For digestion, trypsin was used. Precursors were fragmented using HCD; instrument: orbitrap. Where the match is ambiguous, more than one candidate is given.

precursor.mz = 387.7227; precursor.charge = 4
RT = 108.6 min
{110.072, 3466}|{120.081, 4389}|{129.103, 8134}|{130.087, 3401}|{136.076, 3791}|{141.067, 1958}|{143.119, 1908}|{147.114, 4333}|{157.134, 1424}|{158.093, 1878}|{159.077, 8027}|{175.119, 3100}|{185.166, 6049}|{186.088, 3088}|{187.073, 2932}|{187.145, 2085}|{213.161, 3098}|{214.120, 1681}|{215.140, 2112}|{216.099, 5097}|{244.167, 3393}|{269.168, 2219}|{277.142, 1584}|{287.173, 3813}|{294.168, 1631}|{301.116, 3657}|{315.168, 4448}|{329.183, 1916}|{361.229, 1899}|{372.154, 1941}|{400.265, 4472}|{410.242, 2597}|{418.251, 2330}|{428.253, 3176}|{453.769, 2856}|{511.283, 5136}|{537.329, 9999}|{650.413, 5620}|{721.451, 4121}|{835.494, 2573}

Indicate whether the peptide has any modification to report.
None to report.

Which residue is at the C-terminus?
That is lysine (K).

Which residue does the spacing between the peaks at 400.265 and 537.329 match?
The peaks are 137.064 apart, matching histidine (H) with residue mass 137.059.

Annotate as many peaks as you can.
110.072: H immonium
129.103: y1-H2O
130.087: y1-NH3
141.067: int TG-H2O
147.114: y1
158.093: int AN-CO
159.077: int TG
185.166: a2
186.088: int AN
187.073: int DA
187.145: int LT-CO
213.161: b2
214.120: int GGV
215.140: int LT
216.099: int TGG
244.167: y2
269.168: y4++
294.168: int HR
301.116: int DAN
315.168: int TGGV
329.183: int LTGG
361.229: y6++
372.154: int DANA
400.265: y3
410.242: b5-H2O
418.251: y7++
428.253: b5
453.769: y8++
511.283: y9++
537.329: y4
650.413: y5
721.451: y6
835.494: y7

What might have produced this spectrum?
VLTGGVDANALHRPK [near certain, 99%]

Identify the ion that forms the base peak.
The signal at m/z 537.329 is annotated y4: the last 4 residues (HRPK), charge 1+.

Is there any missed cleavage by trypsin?
No, none.

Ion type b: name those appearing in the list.
b2 and b5.

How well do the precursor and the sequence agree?
The calculated m/z equals 387.7218; accordingly, the error equals +2.4 ppm.